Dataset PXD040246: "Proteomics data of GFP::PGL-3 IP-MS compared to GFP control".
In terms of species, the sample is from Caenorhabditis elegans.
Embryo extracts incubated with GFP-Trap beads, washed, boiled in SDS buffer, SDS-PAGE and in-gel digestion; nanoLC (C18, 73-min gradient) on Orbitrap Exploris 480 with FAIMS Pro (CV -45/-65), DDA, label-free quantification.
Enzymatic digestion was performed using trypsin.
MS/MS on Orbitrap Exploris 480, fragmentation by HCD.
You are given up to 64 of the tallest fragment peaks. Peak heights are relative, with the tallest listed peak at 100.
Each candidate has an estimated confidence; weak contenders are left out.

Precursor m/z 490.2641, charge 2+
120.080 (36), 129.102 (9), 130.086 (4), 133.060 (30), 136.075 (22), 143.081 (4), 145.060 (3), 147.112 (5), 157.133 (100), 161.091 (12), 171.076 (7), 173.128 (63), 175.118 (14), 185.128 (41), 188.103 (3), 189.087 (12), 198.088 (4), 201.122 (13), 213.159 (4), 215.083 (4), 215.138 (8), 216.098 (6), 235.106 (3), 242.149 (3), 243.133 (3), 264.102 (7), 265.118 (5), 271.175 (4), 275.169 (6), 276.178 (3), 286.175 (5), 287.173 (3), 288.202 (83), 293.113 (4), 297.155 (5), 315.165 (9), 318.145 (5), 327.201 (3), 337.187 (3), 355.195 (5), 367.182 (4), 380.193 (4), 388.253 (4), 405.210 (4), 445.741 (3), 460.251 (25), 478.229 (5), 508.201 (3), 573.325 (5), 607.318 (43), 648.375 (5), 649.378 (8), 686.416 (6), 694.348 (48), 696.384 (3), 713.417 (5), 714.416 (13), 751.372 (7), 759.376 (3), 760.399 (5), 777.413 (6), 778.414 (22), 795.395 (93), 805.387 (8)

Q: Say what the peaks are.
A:
* 175.118 = y1
* 288.202 = y2
* 460.251 = y4
* 607.318 = y5
* 694.348 = y6
* 795.395 = y7
* 185.128 = b2
* 286.175 = b3
* 271.175 = y2-NH3
* 445.741 = y8-H2O++
* 355.195 = b4-H2O
* 157.133 = a2
* 161.091 = int TS-CO
* 171.076 = int TS-H2O
* 189.087 = int TS
* 215.138 = int LT
* 235.106 = int SF
* 120.080 = Imm-F

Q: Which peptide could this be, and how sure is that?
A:
#1 ALTSFGDIR	99%

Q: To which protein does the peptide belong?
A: LiPocalin-Related protein (lpr-5, Q23163), residues 150 to 158.

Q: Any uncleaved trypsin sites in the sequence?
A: None.

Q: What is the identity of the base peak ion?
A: The identity of the m/z 157.133 peak is a2: the first 2 residues (AL), charge 1+, minus CO.